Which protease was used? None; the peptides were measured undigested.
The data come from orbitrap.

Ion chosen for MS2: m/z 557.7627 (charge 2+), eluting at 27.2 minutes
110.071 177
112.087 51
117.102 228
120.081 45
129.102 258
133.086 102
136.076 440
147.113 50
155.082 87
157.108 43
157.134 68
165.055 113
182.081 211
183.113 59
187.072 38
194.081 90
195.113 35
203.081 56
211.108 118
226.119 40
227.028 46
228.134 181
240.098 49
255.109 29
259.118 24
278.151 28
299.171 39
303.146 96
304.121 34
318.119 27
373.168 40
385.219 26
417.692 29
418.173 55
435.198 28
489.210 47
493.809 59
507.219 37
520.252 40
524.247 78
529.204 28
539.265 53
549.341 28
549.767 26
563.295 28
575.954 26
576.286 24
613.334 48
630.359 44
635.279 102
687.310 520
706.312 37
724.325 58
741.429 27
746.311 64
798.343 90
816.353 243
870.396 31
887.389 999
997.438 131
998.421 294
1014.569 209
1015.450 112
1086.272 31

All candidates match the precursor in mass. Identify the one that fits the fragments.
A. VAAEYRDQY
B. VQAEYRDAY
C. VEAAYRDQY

B, peptide VQAEYRDAY.

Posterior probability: 99%
Assignments:
y1 +Y: 182.081
y4 +RDA: 524.247
y5 +Y: 687.310
y6 +E: 816.353
y7 +A: 887.389
y8 +Q: 1015.450
b2 +VQ: 228.134
b3 +A: 299.171
y4-NH3: 507.219
y6-H2O: 798.343
y8-H2O: 997.438
y8-NH3: 998.421
b2-NH3: 211.108
int DA: 187.072
int YRD: 435.198
int AEYR: 520.252
imm(R-NH3): 112.087
imm(Y): 136.076